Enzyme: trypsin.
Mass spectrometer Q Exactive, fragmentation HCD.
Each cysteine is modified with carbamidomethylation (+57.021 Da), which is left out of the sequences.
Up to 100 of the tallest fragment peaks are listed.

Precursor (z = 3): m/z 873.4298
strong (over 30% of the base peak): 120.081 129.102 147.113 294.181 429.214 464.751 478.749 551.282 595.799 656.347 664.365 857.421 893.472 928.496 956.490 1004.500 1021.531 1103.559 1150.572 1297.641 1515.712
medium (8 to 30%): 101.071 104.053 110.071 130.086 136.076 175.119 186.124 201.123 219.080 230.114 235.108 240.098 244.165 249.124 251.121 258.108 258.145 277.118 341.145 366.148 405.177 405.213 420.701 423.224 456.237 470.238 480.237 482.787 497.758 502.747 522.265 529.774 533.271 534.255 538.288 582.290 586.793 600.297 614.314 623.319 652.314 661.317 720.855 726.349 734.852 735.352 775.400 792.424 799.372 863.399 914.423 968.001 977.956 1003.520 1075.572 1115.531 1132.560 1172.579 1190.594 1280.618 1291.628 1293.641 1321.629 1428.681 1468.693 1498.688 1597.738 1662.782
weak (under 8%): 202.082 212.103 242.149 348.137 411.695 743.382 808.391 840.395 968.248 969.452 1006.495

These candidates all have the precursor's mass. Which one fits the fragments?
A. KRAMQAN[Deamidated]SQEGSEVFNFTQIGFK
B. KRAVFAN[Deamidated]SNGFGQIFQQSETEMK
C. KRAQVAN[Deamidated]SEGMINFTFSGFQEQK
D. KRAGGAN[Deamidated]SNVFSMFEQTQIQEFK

Which one? D, KRAGGAN[Deamidated]SNVFSMFEQTQIQEFK.

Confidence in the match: highly likely
Explained peaks: 120.081 -> imm F, 1150.572 -> y9, 1297.641 -> y10, 893.472 -> y7, 857.421 -> b9, 551.282 -> y4, 956.490 -> b10, 664.365 -> y5, 1021.531 -> y8, 478.749 -> b10++, 1515.712 -> y12, 429.214 -> b9++, 129.102 -> y1-H2O, 294.181 -> y2, 928.496 -> a10, 1004.500 -> y8-NH3, 595.799 -> b12++, 1103.559 -> b11, 147.113 -> y1, 656.347 -> b7, 792.424 -> y6, 423.224 -> y3, 1428.681 -> y11, 405.213 -> y3-H2O, 1321.629 -> b13, 534.255 -> y4-NH3, 586.793 -> b12-H2O++, 661.317 -> b13++, 1172.579 -> b12-H2O, 130.086 -> y1-NH3, 1662.782 -> y13, 420.701 -> b9-NH3++, 533.271 -> y4-H2O, 277.118 -> int. FE, 1132.560 -> y9-H2O, 104.053 -> imm M, 775.400 -> y6-NH3, 405.177 -> int. FEQ, 652.314 -> b13-H2O++, 1190.594 -> b12, 1293.641 -> a13, 101.071 -> imm Q, 799.372 -> b15++, 735.352 -> b14++ isotope, 734.852 -> b14++, 1003.520 -> y8-H2O, 1280.618 -> y10-NH3, 235.108 -> int. FS, 258.108 -> int. EQ, 230.114 -> int. QT, 470.238 -> b10-NH3++, 249.124 -> int. FE-CO, 977.956 -> b18++, 240.098 -> int. EQ-H2O, 219.080 -> int. SM, 726.349 -> b8-NH3, 366.148 -> int. FSM, 1597.738 -> b15, 1468.693 -> b14, 863.399 -> b16++, 1498.688 -> y12-NH3, 840.395 -> b9-NH3, 242.149 -> int. QI, 202.082 -> int. SN, 969.452 -> b18-NH3++, 743.382 -> b8, 348.137 -> int. FSM-H2O, 212.103 -> int. QT-H2O